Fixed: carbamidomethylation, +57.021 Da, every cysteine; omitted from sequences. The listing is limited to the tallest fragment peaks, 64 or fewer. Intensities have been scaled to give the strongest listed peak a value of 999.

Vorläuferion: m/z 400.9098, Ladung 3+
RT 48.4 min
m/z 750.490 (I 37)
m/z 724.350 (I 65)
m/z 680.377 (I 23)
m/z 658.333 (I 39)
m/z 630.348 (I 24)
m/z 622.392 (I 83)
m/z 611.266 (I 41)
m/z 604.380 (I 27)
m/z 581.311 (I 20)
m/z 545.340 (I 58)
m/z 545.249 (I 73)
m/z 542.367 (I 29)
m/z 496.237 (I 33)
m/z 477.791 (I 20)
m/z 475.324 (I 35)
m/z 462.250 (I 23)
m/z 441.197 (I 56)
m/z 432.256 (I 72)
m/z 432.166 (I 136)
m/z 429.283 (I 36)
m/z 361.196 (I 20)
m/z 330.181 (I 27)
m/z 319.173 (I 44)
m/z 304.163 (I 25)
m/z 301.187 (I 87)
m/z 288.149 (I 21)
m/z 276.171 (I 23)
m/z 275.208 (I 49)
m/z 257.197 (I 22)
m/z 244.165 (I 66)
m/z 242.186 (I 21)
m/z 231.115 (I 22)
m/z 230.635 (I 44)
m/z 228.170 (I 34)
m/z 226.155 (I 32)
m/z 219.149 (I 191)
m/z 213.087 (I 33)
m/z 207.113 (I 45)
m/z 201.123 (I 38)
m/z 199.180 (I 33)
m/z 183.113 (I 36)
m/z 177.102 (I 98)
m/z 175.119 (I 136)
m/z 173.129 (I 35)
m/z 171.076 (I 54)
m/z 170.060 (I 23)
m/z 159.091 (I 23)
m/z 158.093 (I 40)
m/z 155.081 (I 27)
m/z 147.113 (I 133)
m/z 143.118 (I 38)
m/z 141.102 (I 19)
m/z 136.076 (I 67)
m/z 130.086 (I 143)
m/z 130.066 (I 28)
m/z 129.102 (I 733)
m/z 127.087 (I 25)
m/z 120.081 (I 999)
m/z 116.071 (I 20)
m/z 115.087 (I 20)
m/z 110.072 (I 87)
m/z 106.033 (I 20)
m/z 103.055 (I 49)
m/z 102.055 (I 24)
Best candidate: FVGFKFTVKK
Confidence: 99%
Modifications: none; Precursor error: +0.8 ppm; Intensity explained: 54%; Protein match: A-kinase anchor protein 12 (AKAP12, Q02952); Organism: Homo sapiens; Observed mass: 1199.708 Da; Order not shown by the fragments: F1-V2, T7-V8
Identified fragments: 147.113 y1, 275.208 y2, 475.324 y4, 622.392 y5, 750.490 y6, 477.791 y8++, 304.163 b3, 129.102 y1-H2O, 130.086 y1-NH3, 257.197 y2-H2O, 604.380 y5-H2O, 219.149 a2, 276.171 a3, 120.081 immonium F

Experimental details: The sample was prepared from Homo sapiens. Experimental condition: material: primary fibroblasts; treatment: untreated control; extract: cytoplasmic fraction; method: LC-MS/MS data-dependent, Q Exactive, label-free. The proteins had been digested by trypsin. MS2 fragmentation method: HCD.